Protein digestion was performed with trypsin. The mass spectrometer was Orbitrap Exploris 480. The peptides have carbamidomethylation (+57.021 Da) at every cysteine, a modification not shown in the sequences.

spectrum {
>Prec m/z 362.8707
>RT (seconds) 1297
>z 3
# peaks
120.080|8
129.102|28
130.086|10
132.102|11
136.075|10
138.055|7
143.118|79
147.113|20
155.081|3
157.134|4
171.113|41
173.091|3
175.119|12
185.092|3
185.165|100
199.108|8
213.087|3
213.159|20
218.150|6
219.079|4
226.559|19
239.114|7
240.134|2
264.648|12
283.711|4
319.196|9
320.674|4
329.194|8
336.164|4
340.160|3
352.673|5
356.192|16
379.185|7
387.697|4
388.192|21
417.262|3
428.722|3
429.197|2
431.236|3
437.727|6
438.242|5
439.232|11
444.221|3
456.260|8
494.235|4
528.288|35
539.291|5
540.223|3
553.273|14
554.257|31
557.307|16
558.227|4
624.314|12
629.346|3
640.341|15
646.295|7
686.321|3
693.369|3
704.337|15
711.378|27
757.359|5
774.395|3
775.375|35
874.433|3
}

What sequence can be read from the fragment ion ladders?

The precursor ion at m/z 362.8707 carries charge 3+, so its neutral mass is 1085.590 Da.

y series, C-terminal residue first, counted from water plus a proton (19.018):
y1 147.113: +128.095 = K
y2 218.150: +71.037 = A
y3 319.196: +101.046 = T
y4 456.260: +137.064 = H
y5 557.307: +101.047 = T
y6 704.337: +147.030 = M(+15.99)
y7 775.375: +71.038 = A
y8 874.433: +99.058 = V
What is left from the last y ion to MH+: 212.16 = possibly L/I + V (order not shown)

So far the sequence reads [gap 212.16]VAM[+15.9949]THTAK, with masses in place of the unread parts.

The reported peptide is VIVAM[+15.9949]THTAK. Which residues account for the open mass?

- VI: calculated 212.152, observed 212.16
The whole peptide comes to 1085.590 Da, against 1085.590 measured.

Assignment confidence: 99%
Annotated peaks: 185.165 is a2, 775.375 is y7, 129.102 is y1-H2O, 711.378 is y7-CH4SO, 388.192 is y7++, 147.113 is y1, 213.159 is b2, 557.307 is y5, 356.192 is y7-CH4SO++, 704.337 is y6, 640.341 is y6-CH4SO, 439.232 is y4-NH3, 130.086 is y1-NH3, 319.196 is y3, 456.260 is y4, 379.185 is y7-H2O++, 218.150 is y2, 437.727 is y8++, 352.673 is y6++, 757.359 is y7-H2O, 438.242 is y4-H2O, 539.291 is y5-H2O, 320.674 is y6-CH4SO++, 874.433 is y8, 340.160 is int. THT, 428.722 is y8-H2O++, 686.321 is y6-H2O